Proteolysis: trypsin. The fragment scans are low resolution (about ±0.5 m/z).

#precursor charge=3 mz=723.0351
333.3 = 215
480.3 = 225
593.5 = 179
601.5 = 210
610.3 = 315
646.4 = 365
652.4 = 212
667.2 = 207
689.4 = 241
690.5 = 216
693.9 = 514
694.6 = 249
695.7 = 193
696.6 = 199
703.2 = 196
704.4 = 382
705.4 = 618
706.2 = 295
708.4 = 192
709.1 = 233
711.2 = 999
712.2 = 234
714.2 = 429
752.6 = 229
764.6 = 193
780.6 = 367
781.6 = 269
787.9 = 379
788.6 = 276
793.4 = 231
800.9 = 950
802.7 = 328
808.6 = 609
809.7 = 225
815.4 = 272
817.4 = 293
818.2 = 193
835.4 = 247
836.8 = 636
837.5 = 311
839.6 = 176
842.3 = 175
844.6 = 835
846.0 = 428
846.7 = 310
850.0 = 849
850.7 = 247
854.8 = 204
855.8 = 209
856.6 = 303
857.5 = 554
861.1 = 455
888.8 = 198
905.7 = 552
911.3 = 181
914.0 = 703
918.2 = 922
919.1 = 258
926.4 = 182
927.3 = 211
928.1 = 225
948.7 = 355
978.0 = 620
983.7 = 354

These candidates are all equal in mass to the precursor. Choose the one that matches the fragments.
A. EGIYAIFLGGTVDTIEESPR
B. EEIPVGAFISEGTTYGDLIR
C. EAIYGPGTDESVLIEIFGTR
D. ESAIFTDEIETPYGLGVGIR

Candidate C: EAIYGPGTDESVLIEIFGTR.

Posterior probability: 99%
Assigned peaks: 333.3 [y3]; 480.3 [y4]; 593.5 [y5]; 601.5 [b12-H2O 2+]; 610.3 [b12 2+]; 667.2 [b13 2+]; 787.9 [b15 2+]; 817.4 [y15 2+ or y7-H2O]; 835.4 [y7]; 844.6 [b16 2+]; 846.0 [y16 2+]; 918.2 [b17 2+]; 948.7 [y8]